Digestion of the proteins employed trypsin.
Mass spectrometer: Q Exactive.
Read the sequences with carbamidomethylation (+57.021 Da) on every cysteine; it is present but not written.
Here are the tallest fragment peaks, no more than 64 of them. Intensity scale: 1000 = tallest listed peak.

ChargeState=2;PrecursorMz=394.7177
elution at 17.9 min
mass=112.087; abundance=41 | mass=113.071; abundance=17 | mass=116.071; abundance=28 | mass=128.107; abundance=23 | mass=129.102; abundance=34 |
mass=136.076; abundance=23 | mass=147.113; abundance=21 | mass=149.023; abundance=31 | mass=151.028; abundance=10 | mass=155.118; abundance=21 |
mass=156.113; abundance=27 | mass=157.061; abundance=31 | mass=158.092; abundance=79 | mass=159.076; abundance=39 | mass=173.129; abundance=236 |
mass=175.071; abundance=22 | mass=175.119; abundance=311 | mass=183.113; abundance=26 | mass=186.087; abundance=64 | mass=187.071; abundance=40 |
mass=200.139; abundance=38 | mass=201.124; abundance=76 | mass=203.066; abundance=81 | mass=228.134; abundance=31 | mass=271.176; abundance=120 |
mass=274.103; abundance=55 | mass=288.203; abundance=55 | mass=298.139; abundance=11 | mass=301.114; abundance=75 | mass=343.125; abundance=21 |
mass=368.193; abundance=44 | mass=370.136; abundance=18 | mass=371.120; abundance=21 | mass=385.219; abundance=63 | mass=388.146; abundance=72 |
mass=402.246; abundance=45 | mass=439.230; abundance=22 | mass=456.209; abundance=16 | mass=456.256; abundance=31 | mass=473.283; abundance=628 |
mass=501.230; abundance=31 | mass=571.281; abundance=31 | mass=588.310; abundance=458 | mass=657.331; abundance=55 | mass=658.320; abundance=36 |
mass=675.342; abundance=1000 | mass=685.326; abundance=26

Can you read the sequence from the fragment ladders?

Precursor m/z = 394.7177, charge = 2+, neutral mass = 787.421 Da.

y ladder (C-terminus first), start = water + proton (19.018):
y1 175.119: +156.101 = R
y2 288.203: +113.084 = L/I
y3 402.246: +114.043 = N
y4 473.283: +71.037 = A
y5 588.310: +115.027 = D
y6 675.342: +87.032 = S
Spacing between the final y ion and MH+: 113.09 = L/I

b ladder, read from the N-terminal end, beginning with a proton (1.007):
b2 201.124: +200.117 = a mass that would fit L/I + S, or T + V
b 501.230: +300.106 = a mass that would fit H + Y, or N + W
Remainder from the last b ion to MH+ minus water: 269.19 = a mass that would fit L/I + R

ISDANLR is the matched peptide, and its calculated mass is 787.419 Da. The masses do not tell L from I, so that choice is not read from the ladders.

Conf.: 0.99
Matched peaks: 112.087 Imm-R-NH3, 158.092 y1-NH3, 159.076 internal DA-CO, 173.129 a2, 175.071 internal SD-CO, 175.119 y1, 183.113 b2-H2O, 186.087 internal AN, 187.071 internal DA, 200.139 internal NL-CO, 201.124 b2, 203.066 internal SD, 228.134 internal NL, 271.176 y2-NH3, 274.103 internal SDA, 288.203 y2, 298.139 b3-H2O, 301.114 internal DAN, 385.219 y3-NH3, 388.146 internal SDAN, 402.246 y3, 456.256 y4-NH3, 473.283 y4, 501.230 b5, 571.281 y5-NH3, 588.310 y5, 657.331 y6-H2O, 658.320 y6-NH3, 675.342 y6